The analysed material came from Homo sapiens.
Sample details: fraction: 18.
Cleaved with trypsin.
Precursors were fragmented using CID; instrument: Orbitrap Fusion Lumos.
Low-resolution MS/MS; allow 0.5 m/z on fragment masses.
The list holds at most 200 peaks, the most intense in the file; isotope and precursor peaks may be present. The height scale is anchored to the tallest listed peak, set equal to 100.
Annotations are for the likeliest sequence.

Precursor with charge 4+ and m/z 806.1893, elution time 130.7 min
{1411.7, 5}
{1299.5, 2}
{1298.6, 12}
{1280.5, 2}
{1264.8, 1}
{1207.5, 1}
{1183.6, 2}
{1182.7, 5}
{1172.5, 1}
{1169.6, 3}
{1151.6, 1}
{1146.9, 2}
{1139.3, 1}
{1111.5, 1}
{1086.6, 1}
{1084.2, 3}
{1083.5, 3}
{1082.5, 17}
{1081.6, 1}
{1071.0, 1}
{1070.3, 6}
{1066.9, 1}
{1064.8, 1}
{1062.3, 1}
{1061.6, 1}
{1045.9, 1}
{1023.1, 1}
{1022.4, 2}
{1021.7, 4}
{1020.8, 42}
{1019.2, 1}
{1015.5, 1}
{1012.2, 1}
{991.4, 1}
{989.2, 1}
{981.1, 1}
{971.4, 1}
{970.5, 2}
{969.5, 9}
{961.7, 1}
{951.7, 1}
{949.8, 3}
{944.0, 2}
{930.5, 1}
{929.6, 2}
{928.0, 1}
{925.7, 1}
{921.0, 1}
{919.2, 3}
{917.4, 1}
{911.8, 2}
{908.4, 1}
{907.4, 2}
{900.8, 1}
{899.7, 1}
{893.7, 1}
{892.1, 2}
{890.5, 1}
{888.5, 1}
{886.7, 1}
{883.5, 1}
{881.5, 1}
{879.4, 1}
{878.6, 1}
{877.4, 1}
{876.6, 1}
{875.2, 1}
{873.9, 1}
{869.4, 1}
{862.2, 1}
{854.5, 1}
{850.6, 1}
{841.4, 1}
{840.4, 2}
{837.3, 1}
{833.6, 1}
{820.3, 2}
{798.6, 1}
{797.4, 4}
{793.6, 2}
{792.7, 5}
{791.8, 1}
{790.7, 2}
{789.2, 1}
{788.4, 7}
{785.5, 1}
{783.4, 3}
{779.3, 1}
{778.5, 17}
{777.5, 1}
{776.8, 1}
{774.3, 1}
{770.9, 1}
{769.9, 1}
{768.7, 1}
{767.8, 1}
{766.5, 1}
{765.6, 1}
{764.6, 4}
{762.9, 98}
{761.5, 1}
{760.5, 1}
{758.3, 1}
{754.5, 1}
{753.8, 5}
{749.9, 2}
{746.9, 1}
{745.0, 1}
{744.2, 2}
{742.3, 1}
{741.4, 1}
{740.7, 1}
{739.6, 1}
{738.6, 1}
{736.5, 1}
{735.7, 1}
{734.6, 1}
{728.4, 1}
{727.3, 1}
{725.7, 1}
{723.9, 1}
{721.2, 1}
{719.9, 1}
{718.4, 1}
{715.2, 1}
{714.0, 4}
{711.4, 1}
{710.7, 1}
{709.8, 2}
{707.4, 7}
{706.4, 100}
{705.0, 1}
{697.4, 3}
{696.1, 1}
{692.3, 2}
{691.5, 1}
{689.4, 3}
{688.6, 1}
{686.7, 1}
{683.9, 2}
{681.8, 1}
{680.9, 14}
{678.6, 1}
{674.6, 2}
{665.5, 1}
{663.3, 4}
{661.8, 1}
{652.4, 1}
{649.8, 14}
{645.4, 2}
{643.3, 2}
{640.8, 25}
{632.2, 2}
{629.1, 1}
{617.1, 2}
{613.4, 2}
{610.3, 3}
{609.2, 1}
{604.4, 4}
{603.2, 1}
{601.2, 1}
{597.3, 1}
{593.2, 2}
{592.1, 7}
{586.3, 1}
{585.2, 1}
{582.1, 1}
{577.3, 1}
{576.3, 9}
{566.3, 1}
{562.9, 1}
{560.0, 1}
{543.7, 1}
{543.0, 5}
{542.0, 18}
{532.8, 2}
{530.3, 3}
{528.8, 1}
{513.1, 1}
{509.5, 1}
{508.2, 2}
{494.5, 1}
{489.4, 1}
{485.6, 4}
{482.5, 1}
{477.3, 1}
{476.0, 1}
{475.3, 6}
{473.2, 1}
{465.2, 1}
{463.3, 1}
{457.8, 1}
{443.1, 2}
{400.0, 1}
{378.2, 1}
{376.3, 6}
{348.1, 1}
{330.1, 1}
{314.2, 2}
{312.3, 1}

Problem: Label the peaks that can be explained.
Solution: 376.3 -> y1, 929.6 -> y7, 797.4 -> y12(2+), 1020.8 -> y16(2+), 680.9 -> y16(3+), 1070.3 -> y17(2+), 613.4 -> b4, 1182.7 -> b9, 640.8 -> b10(2+), 930.5 -> y7+i

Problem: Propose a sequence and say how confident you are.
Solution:
#1 [+229.1629]-NGIVNENIVPEGYDFVFRPISANAK[+229.1629]: high, 99%